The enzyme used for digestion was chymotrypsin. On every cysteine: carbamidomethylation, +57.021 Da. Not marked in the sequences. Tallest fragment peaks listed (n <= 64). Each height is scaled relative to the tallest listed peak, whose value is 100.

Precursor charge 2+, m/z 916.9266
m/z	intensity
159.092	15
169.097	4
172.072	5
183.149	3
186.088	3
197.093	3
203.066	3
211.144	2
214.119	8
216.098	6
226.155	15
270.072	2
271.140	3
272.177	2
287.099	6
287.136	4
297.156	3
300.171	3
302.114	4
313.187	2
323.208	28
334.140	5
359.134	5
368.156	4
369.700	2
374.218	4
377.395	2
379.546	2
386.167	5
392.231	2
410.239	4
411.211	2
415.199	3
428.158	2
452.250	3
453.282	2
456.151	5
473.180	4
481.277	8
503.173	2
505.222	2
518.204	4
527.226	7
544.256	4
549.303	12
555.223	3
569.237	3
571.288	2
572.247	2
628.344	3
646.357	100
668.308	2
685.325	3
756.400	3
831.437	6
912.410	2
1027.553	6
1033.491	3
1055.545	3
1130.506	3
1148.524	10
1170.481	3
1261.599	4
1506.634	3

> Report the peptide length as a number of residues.
A total of 17 residues.

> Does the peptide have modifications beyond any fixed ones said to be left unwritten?
No, nothing to report.

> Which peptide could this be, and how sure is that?
VNGDWLDSDGQPPKSAF
Posterior probability: 0.99

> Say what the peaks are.
452.250 = y4, 549.303 = y5, 646.357 = y6, 831.437 = y8, 1033.491 = y10, 1148.524 = y11, 1261.599 = y12, 214.119 = b2, 271.140 = b3, 386.167 = b4, 572.247 = b5, 685.325 = b6, 628.344 = y6-H2O, 756.400 = y7-H2O, 1130.506 = y11-H2O, 197.093 = b2-NH3, 368.156 = b4-H2O, 555.223 = b5-NH3, 668.308 = b6-NH3, 1170.481 = b11-NH3, 172.072 = int NG, 186.088 = int GQ, 203.066 = int DS, 226.155 = int PK, 272.177 = int WL-CO, 287.099 = int NGD, 300.171 = int WL, 302.114 = int DW, 313.187 = int PKS, 323.208 = int PPK, 359.134 = int GDW, 410.239 = int PPKS, 415.199 = int DWL, 473.180 = int NGDW, 481.277 = int PPKSA, 159.092 = imm(W)

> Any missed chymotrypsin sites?
n = 2; after W5 and L6.

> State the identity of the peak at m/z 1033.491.
The ion at m/z 1033.491 is y10, corresponding to the last 10 residues (SDGQPPKSAF), charge 1+.